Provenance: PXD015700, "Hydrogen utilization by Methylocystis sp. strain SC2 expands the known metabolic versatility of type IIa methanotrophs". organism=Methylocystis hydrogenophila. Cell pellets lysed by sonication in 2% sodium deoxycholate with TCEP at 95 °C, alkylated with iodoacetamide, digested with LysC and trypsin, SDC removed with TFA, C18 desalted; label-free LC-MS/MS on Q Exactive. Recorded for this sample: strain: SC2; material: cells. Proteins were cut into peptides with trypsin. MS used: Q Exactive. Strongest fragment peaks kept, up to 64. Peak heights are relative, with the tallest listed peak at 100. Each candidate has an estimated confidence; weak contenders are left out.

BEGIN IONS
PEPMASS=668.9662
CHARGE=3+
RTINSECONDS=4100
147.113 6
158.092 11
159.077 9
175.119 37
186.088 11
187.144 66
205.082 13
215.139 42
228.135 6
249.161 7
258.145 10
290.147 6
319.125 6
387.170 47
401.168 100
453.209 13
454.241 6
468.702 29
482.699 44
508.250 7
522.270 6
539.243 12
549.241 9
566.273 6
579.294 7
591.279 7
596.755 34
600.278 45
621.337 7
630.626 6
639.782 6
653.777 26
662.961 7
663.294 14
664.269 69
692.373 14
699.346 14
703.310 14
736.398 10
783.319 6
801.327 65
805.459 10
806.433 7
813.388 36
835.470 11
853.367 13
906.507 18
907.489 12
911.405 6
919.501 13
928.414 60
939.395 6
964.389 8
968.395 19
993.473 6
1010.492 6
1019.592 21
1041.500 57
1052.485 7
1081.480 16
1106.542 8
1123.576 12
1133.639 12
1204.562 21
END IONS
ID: DRNYDHYLDNVFYDR
How sure: 99%
Molecular formula: C89H121N25O29 | Calculated mass: 2003.8762 Da | Mass error: +0.3 ppm | Share of listed intensity explained: 58% | Bond coverage: 12 of 14 | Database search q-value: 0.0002 | Neutral mass: 2003.877 Da | Order not shown by the fragments: R2-Y4
Interpreted peaks: 158.092: y1-NH3, 175.119: y1, 290.147: y2, 401.168: b6 2+, 453.209: y3, 482.699: b7 2+, 539.243: b8 2+, 549.241: b4, 596.755: b9 2+, 600.278: y4, 630.626: y14 3+, 653.777: b10 2+, 662.961: parent-H2O 3+, 663.294: parent-NH3 3+, 664.269: b5, 699.346: y5, 703.310: b11 2+, 783.319: b6-H2O, 801.327: b6, 813.388: y6, 928.414: y7, 964.389: b7, 1041.500: y8, 1204.562: y9